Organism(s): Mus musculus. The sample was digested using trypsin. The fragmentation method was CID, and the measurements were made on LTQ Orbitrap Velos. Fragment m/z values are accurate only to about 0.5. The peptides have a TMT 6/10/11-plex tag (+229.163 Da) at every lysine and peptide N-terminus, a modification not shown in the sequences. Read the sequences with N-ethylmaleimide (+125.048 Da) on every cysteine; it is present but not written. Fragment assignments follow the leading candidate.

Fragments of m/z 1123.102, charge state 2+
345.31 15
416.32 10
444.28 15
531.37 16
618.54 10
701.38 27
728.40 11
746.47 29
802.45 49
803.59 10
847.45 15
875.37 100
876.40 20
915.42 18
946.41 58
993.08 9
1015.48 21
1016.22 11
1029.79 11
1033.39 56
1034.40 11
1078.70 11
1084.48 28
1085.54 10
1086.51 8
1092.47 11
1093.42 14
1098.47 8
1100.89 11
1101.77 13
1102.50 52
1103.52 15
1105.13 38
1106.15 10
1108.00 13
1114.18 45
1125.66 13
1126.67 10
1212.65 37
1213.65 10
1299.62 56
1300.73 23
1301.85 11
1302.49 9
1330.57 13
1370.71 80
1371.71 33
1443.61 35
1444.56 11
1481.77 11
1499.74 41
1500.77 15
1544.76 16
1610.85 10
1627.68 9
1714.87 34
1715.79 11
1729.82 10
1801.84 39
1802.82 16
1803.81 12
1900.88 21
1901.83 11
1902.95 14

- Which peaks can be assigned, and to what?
  y6 701.38 | y7 +T 802.45 | y8 +L 915.42 | y10 +PL 1125.66 | y11 +S 1212.65 | y12 +S 1299.62 | y13 +A 1370.71 | y14 +E 1499.74 | y15 +Q 1627.68 | y16 +S 1714.87 | y17 +S 1801.84 | y18 +V 1900.88 | b2 +DV 444.28 | b3 +S 531.37 | b5 +SQ 746.47 | b6 +E 875.37 | b7 +A 946.41 | b8 +S 1033.39 | b11 +SPL 1330.57 | b12 +L 1443.61 | b13 +T 1544.76 | b15 +GQ 1729.82 | y14-H2O 1481.77 | y15-NH3 1610.85 | b5-H2O 728.40 | b8-H2O 1015.48 | b9-H2O 1102.50 | a2 416.32 | a6 847.45 | a9 1092.47 | precursor-H2O++ 1114.18 | y7 isotope 803.59 | b6 isotope 876.40 | b8 isotope 1034.40 | b9-H2O isotope 1103.52 | y10 isotope 1126.67 | y11 isotope 1213.65 | y12 isotope 1300.73 | y13 isotope 1371.71 | b12 isotope 1444.56 | y14 isotope 1500.77 | y16 isotope 1715.79 | y17 isotope 1802.82 | y18 isotope 1901.83

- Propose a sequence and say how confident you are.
  DVSSQEASSPLLTGQVLER
Chance of being right: 99%
Not ruled out: none

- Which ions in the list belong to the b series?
  b2, b3, b5, b6, b7, b8, b11, b12, b13 and b15.